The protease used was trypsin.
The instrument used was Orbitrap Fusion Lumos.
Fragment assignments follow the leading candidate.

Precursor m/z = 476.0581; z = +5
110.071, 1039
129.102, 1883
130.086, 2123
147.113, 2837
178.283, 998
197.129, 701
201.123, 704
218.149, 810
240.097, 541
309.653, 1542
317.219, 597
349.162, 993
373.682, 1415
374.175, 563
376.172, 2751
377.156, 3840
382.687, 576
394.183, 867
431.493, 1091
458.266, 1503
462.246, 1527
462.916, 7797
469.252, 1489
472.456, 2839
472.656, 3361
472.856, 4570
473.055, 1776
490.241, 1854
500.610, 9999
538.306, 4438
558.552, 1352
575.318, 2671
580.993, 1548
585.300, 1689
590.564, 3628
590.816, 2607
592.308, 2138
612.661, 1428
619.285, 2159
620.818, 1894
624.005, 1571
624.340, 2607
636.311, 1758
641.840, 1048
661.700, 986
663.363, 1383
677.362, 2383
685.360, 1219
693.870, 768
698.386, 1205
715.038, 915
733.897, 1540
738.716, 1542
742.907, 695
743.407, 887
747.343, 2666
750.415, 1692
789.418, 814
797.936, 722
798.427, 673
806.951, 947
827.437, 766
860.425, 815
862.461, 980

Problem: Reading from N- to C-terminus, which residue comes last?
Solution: Lysine (K).

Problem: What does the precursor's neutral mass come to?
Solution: 2375.254 Da, which is the difference m/z − 1.00728 multiplied by 5.

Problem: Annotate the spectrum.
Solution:
110.071	imm. H
129.102	y1-H2O
130.086	y1-NH3
147.113	y1
201.123	y2-NH3
218.149	y2
240.097	b2-NH3
309.653	b5-H2O(2+)
317.219	y3
373.682	b6-H2O(2+)
374.175	b6-NH3(2+)
376.172	b3-H2O
377.156	b3-NH3
382.687	b6(2+)
394.183	b3
458.266	y8(2+)
462.916	y12(3+)
472.456	prec-H2O(5+)
472.656	prec-NH3(5+)
472.856	prec-NH3(5+) isotope
473.055	prec-NH3(5+) 2nd isotope
490.241	b4-NH3
500.610	y13(3+)
538.306	y14(3+)
580.993	y15(3+)
619.285	b5-NH3
624.005	y16(3+)
624.340	y16(3+) isotope
636.311	b5
661.700	y17(3+)
685.360	y12-NH3(2+)
693.870	y12(2+)
747.343	b6-NH3
750.415	y13(2+)
806.951	y14(2+)
860.425	b7-NH3

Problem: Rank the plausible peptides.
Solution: QQHIEQLLAERDLERAEVAK [99%]

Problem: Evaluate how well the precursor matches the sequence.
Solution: The mass error is -0.7 ppm, as the calculated m/z is 476.0584.

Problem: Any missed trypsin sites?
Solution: 2, after R11 and R15.

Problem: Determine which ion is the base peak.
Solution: Peak m/z 500.610 -> y13(3+): the last 13 residues (LAERDLERAEVAK), charge 3+.